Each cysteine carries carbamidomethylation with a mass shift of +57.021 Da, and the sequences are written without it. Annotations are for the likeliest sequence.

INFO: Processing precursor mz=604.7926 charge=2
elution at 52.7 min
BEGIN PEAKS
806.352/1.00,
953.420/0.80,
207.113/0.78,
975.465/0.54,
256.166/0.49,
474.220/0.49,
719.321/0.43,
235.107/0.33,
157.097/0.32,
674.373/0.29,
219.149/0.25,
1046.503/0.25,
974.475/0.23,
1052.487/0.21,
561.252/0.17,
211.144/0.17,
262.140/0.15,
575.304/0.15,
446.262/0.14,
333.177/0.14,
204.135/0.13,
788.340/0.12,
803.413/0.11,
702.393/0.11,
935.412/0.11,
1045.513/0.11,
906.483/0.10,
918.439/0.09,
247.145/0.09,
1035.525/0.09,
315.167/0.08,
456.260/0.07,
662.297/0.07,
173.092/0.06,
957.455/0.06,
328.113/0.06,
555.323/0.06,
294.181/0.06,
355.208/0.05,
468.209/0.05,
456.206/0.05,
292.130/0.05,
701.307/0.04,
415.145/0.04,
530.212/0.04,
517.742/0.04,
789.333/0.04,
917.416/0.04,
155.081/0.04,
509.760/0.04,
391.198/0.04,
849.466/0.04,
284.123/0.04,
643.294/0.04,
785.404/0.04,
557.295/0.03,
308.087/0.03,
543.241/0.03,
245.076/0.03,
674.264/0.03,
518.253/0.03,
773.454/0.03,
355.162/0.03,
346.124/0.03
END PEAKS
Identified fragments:
157.10 b2
219.15 internal VF-28
247.15 internal VF
256.17 b3
262.14 y2
328.11 internal PDD
391.20 internal VFSG
415.15 internal SPDD
456.21 y4-18
468.21 y9-18^2+
474.22 y4
517.74 y10-18^2+
543.24 y5-18
561.25 y5
662.30 y6
701.31 y7-18
719.32 y7
788.34 y8-18
789.33 y8-17
806.35 y8
935.41 y9-18
953.42 y9
1052.49 y10
ID: GVVFSGTSPDDK - 0.99
Modified residues: none | Mass error: -1.2 ppm | Share of listed intensity explained: 51% | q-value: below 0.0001 | Source protein: CTP synthase (pyrG, O67353) | Protein positions: 472-483 | Residues the ladder does not order: G1-V2, P9-D10, D11-K12
Probable co-eluting peptide: YAGNEVEIEGK/2 at m/z 604.79, with y2 204.14, b2 235.11, b3 292.13, y3 333.18, y4 446.26, y5 575.30, y6 674.37, y7 803.41, y9 974.48, y10 1045.51

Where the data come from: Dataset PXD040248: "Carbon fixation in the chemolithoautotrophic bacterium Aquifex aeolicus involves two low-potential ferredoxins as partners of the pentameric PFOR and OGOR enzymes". Source organism: Aquifex aeolicus. Experimental condition: strain: VF5; material: cells; medium: SME mineral medium with thiosulfate under H2/CO2; time: late exponential phase; extract: total protein extract (5% SDS), S-Trap digestion. The protein sample was treated with trypsin for digestion. Fragmentation by HCD; spectra measured on Q Exactive.